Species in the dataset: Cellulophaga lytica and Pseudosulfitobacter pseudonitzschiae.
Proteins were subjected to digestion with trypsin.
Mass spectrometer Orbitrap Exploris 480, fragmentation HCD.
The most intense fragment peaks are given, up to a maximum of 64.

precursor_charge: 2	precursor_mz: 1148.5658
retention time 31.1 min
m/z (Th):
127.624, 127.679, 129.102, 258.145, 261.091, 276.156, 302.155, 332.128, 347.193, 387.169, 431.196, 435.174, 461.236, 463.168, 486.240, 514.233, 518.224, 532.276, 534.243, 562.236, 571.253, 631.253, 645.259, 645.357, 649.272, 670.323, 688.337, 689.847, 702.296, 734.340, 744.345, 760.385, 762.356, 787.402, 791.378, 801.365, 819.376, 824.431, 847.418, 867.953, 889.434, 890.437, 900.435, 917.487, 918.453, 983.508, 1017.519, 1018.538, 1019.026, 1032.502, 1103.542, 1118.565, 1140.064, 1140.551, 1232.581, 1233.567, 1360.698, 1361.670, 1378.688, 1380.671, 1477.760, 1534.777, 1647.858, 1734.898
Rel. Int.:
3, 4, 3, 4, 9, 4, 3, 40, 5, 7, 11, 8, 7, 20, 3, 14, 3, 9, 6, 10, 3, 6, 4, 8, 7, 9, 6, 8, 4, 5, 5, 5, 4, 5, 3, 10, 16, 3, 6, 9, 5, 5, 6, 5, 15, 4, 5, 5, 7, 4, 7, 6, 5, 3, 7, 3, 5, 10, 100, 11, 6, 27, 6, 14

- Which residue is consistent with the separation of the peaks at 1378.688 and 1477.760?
  A gap of 99.072 fits valine (V), residue mass 99.068.

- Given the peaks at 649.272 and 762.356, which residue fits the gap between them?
  The gap is 113.084, which matches leucine or isoleucine (L/I), residue mass 113.084.

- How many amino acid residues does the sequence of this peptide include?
  It has 21 residues.

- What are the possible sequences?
  MEAMVSLGVPYTKEDIANAEK
ID confidence: near certain, 99%
Alternative assignments: n/a

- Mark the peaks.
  {"129.10": "y1-H2O", "258.15": "y2-H2O", "261.09": "b2", "276.16": "y2", "302.16": "internal AMV", "332.13": "b3", "347.19": "y3", "431.20": "internal EAMV", "435.17": "a4", "461.24": "y4", "463.17": "b4", "532.28": "y5", "534.24": "a5", "562.24": "b5", "631.25": "b6-H2O", "645.36": "y6", "649.27": "b6", "689.85": "y12(2+)", "734.34": "internal PYTKED", "744.35": "b7-H2O", "760.39": "y7", "762.36": "b7", "791.38": "a8", "801.37": "b8-H2O", "819.38": "b8", "824.43": "y15(2+)", "867.95": "y16(2+)", "889.43": "y8", "890.44": "y8+i", "900.44": "b9-H2O", "917.49": "y17(2+)", "918.45": "b9", "1017.52": "y9", "1118.57": "y10", "1140.06": "p-NH3(2+)", "1361.67": "y12-NH3", "1378.69": "y12", "1477.76": "y13", "1534.78": "y14", "1647.86": "y15", "1734.90": "y16"}

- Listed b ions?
  b2, b3, b4, b5, b6, b7, b8 and b9.